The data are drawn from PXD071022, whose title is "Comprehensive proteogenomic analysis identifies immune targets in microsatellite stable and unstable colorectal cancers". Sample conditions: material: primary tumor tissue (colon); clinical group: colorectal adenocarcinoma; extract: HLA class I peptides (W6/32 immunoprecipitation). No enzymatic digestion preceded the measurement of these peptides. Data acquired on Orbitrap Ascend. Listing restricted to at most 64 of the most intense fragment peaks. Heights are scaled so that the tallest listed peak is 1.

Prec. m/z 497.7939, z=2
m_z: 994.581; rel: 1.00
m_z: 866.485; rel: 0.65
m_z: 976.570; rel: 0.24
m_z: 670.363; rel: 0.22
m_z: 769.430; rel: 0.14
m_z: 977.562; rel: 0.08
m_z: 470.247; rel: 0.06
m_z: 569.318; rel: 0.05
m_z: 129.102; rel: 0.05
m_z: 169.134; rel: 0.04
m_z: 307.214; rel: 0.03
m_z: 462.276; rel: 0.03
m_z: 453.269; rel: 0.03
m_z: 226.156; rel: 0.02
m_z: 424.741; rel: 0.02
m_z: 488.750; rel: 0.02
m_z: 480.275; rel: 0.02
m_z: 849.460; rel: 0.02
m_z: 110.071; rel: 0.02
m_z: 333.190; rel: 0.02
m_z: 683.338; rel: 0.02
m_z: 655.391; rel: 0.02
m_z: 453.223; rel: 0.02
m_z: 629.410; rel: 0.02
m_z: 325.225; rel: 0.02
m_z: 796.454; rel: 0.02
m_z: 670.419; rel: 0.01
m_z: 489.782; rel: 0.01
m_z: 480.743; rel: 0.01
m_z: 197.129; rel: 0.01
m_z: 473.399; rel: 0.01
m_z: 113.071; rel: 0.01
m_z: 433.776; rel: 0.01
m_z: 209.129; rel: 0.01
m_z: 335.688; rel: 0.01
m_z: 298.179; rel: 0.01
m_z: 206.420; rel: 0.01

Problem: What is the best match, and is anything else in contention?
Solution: {"KPVTVHSRA": "firm"}

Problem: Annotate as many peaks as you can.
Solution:
imm H 110.071
internal PV-CO 169.134
internal PV 197.129
b2-NH3 209.129
b2 226.156
internal PVT 298.179
b3-H2O 307.214
b3 325.225
y3 333.190
y6++ 335.688
y8-H2O++ 424.741
y4-NH3 453.223
b8++ 453.269
y4 470.247
y5 569.318
y6 670.363
y7 769.430
y8-NH3 849.460
y8 866.485
precursor 994.581

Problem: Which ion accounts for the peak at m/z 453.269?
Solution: The annotation at m/z 453.269 is b8++, which stands for the first 8 residues (KPVTVHSR), charge 2+.

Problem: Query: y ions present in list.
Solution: y3, y4, y5, y6, y7 and y8.

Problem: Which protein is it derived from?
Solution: Large ribosomal subunit protein eL19 (RPL19, P84098), residues 53 to 61.